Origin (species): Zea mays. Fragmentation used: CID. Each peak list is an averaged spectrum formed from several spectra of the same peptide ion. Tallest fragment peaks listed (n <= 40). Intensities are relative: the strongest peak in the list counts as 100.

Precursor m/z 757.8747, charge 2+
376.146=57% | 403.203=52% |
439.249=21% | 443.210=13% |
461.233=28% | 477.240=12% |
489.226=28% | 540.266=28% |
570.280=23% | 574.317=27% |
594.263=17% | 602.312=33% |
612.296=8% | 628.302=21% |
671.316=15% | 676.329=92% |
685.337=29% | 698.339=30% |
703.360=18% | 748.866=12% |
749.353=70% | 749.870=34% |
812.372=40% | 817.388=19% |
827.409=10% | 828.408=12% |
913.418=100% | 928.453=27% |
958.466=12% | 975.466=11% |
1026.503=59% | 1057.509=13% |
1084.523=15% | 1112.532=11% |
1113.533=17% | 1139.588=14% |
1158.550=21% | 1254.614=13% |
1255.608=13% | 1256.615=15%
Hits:
#1 YPDILTNSAHPMR 0.99
Modifications: none; Bond coverage: 9 of 12; Stretches of unproven order: S8-A9, P11-R13
Fragment annotation: y(8)+ = 913.418; y(12)++ = 676.329; parent-NH3++ = 749.353; y(9)+ = 1026.503; b(3)+ = 376.146; y(3)+ = 403.203; y(7)+ = 812.372; b(5)+ = 602.312; y(6)+ = 698.339; b(6)-H2O+ = 685.337; y(4)+ = 540.266; b(4)+ = 489.226; a(4)+ = 461.233; a(5)+ = 574.317; internal PDIL = 439.249; b(7)+ = 817.388; b(6)+ = 703.360; y(11)+ iso2 = 1256.615; a(10)+ = 1084.523; y(10)+ = 1139.588; y(11)+ iso1 = 1255.608; y(11)+ = 1254.614; parent-H2O++ = 748.866; b(10)+ = 1112.532; b(9)+ = 975.466